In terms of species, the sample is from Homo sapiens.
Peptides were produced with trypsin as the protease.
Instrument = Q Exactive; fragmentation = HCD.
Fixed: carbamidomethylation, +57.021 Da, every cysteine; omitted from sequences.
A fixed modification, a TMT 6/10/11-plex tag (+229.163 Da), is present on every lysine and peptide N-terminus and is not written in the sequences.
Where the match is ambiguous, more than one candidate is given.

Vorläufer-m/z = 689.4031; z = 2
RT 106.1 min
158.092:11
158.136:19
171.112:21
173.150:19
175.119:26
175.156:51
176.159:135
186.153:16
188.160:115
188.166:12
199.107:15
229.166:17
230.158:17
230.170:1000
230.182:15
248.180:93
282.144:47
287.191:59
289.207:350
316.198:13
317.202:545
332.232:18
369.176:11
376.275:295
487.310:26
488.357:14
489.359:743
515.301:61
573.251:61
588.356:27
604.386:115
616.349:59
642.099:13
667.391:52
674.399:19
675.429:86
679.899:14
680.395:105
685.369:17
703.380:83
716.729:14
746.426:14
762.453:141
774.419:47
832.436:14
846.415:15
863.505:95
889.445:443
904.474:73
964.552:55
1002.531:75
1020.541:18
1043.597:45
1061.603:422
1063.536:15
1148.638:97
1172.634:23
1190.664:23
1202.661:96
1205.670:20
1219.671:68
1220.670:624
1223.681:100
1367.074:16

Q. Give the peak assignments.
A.
  171.11 internal-PT-28
  199.11 internal-PT
  230.17 tag ion
  289.21 a1
  317.20 b1
  376.28 y1
  487.31 a3
  489.36 y2
  515.30 b3
  573.25 internal-PTTSAD
  588.36 a4
  604.39 y3
  616.35 b4
  675.43 y4
  680.40 p-18(2+)
  685.37 b5-18
  703.38 b5
  746.43 a6
  762.45 y5
  774.42 b6
  863.51 y6
  889.45 b7
  964.55 y7
  1002.53 b8
  1043.60 y8-18
  1061.60 y8

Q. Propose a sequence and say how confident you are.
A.
- SPTTSADLK: 99%

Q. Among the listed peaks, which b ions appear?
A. b1, b3, b4, b5, b6, b7 and b8.